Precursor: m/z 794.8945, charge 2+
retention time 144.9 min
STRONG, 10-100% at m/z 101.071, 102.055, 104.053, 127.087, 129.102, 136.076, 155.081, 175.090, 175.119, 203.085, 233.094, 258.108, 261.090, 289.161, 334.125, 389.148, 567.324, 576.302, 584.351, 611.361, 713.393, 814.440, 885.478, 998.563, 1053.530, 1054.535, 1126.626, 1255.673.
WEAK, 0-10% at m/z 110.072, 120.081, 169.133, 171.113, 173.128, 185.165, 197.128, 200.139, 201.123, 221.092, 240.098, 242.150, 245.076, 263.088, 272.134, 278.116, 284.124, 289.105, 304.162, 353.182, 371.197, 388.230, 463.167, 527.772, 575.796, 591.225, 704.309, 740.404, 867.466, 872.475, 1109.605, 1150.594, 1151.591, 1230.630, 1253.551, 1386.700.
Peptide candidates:
1. AMMEQLATEPVVNR, probability 0.99
Mods: none; Formula: C66H113N19O22S2; Bonds covered: 11 of 13; Source protein: DNA-directed RNA polymerase subunit beta' (rpoC, Q7WRD8); Location: 696-709; Taxon: Bordetella bronchiseptica; Residues the ladder does not order: A1-M2, P10-V11
Fragment matches:
| m/z | ion |
|---|---|
| 885.478 | y8 |
| 584.351 | y5 |
| 814.440 | y7 |
| 203.085 | b2 |
| 998.563 | y9 |
| 261.090 | int(ME) |
| 104.053 | M immonium |
| 175.090 | a2 |
| 389.148 | int(MEQ) |
| 175.119 | y1 |
| 1126.626 | y10 |
| 713.393 | y6 |
| 334.125 | b3 |
| 289.161 | y2 |
| 102.055 | E immonium |
| 258.108 | int(EQ) |
| 1255.673 | y11 |
| 101.071 | Q immonium |
| 567.324 | y5-NH3 |
| 233.094 | int(ME-CO) |
| 388.230 | y3 |
| 197.128 | int(PV) |
| 240.098 | int(EQ-H2O) |
| 463.167 | b4 |
| 169.133 | int(PV-CO) |
| 1386.700 | y12 |
| 242.150 | int(QL) |
| 867.466 | y8-H2O |
| 591.225 | b5 |
| 704.309 | b6 |
| 263.088 | int(MM) |
| 272.134 | y2-NH3 |

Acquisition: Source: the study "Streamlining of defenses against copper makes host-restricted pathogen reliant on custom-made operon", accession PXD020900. Species of origin: Bordetella bronchiseptica. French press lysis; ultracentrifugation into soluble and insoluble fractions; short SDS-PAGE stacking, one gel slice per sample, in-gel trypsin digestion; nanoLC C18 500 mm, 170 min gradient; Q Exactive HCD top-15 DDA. The protein sample was treated with trypsin for digestion. The mass spectrometer was Q Exactive.